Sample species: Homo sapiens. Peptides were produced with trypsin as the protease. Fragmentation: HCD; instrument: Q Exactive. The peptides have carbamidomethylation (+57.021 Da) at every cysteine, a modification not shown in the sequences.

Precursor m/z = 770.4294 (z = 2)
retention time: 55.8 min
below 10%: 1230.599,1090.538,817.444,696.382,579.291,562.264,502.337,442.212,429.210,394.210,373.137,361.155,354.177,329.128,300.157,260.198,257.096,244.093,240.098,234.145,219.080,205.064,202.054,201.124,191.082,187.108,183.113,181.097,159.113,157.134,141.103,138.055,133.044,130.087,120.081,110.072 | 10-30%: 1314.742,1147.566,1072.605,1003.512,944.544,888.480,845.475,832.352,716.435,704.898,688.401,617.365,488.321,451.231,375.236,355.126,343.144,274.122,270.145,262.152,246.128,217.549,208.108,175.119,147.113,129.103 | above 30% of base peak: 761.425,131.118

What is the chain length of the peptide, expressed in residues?
12 residues.

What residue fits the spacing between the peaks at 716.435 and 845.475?
The distance between the peaks is 129.040, which fits the residue mass of glutamate (E), 129.043.

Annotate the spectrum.
175.119 y1, 183.113 internal LS-H2O, 201.124 internal LS, 208.108 b2-H2O, 262.152 y2, 375.236 y3, 451.231 b3-NH3, 488.321 y4, 579.291 b4-NH3, 617.365 y5, 716.435 y6, 761.425 parent-H2O++, 845.475 y7, 944.544 y8, 1072.605 y9, 1314.742 y10

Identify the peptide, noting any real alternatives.
QPK(gg)QVEVELLSR
Conf.: confident, 99%